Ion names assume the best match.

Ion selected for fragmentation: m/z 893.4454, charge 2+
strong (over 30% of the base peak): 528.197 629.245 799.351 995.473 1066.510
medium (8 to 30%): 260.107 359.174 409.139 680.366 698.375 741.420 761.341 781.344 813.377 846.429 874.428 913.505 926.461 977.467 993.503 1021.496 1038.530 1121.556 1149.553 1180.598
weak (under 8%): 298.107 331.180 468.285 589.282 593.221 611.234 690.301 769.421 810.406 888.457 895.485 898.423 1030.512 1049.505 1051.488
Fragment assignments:
ion	m/z
y2 +C(+47.98)K	298.11
y4 +TE	528.20
y5 +T	629.25
y7 +GL	799.35
y8 +V	898.42
y9 +P	995.47
y10 +A	1066.51
b3 +AGM	260.11
b4 +V	359.17
y3-H2O	409.14
y5-H2O	611.23
y7-H2O	781.34
y9-H2O	977.47
a4	331.18
internal-PVGLT	468.29
Peptide matches:
- AGMVLTFAPVGLTTEC(+47.98)K - weak

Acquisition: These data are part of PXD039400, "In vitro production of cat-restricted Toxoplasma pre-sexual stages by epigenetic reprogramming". The study covers Homo sapiens and Toxoplasma gondii RH. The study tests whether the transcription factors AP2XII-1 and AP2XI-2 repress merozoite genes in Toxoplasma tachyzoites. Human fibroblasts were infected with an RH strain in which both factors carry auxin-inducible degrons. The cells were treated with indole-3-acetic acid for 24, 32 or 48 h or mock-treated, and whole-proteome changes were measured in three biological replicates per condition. The sample: strain: RH AP2XII-1 mAID / AP2XI-2 mAID; material: infected human foreskin fibroblast cells; genotype: AP2XII-1 and AP2XI-2 conditional double knockdown (auxin-inducible degron); treatment: indole-3-acetic acid (AP2 depletion); time: 48 h; medium: DMEM with 10% fetal bovine serum. Enzyme: trypsin. The peptides were measured on Q Exactive HF.